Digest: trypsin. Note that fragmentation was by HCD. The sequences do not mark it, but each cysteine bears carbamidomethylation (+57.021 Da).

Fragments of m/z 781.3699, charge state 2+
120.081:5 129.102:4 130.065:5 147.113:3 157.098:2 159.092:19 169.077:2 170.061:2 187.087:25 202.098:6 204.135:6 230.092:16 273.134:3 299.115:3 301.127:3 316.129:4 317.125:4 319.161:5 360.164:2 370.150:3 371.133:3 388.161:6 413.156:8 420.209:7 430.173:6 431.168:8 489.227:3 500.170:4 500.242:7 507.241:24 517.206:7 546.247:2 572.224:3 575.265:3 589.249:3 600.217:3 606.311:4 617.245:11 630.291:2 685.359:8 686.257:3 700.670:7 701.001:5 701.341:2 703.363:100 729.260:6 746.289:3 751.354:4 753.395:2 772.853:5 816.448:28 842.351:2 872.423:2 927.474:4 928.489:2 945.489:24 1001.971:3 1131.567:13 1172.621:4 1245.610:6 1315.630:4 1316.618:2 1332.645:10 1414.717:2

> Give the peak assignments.
y1 (147.113), y2 (204.135), y3 (319.161), y4 (420.209), y5 (507.241), y6 (606.311), y7 (703.363), y8 (816.448), y9 (945.489), y10 (1131.567), y11 (1245.610), y12 (1332.645), b1 (230.092), b2 (317.125), b3 (431.168), b4 (617.245), b5 (746.289), y1-H2O (129.102), y5-H2O (489.227), y7-H2O (685.359), y9-H2O (927.474), b2-H2O (299.115), b3-H2O (413.156), b4-NH3 (600.217), b5-NH3 (729.260), b6-NH3 (842.351), a1 (202.098), a4 (589.249), parent-NH3^2 (772.853), WE internal (316.129), SNW-H2O internal (370.150), SNW internal (388.161), NWE internal (430.173), SNWE internal (517.206), imm W (159.092)

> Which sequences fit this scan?
#1 [Carbamyl]-WSNWEIPVSTDGK	0.99

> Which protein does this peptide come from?
Cyclin-T1 (CCNT1, O60563), residues 207 to 219; number of other genes with the same peptide: 1.

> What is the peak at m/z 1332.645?
The peak at m/z 1332.645 is y12: the last 12 residues (SNWEIPVSTDGK), charge 1+.

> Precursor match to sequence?
From the calculated m/z, 781.3677, an error of +2.8 ppm follows.